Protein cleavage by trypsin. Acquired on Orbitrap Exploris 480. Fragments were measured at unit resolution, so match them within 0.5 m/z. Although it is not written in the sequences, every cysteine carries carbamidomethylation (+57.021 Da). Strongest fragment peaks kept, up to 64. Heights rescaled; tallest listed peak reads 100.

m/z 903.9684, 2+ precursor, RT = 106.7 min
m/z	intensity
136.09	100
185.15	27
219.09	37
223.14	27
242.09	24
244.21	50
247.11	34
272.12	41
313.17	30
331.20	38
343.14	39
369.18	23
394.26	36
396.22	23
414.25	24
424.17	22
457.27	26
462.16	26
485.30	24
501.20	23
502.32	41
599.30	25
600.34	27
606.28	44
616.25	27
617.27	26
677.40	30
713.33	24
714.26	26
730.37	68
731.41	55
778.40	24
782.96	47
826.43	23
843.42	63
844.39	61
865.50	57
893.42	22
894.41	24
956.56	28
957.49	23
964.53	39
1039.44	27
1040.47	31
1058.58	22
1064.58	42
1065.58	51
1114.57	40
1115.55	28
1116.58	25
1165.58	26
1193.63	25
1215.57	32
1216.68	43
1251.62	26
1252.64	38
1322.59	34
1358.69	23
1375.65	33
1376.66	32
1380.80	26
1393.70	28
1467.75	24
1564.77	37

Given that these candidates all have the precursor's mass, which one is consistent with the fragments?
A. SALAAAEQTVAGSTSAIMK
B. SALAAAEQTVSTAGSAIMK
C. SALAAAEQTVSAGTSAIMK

Candidate B. Matched b and y ions stand at 12 for A, 15 for B and 13 for C.

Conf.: high
Fragment assignments: [(244.21, "a3"), (272.12, "b3"), (343.14, "b4"), (396.22, "b5-H2O"), (414.25, "b5"), (424.17, "y9-H2O^2+"), (457.27, "a6"), (462.16, "y4"), (485.30, "b6"), (606.28, "y6"), (677.40, "y7"), (778.40, "y8"), (826.43, "b9-NH3"), (843.42, "b9"), (865.50, "y9"), (964.53, "y10"), (1065.58, "y11"), (1193.63, "y12"), (1322.59, "y13"), (1393.70, "y14")]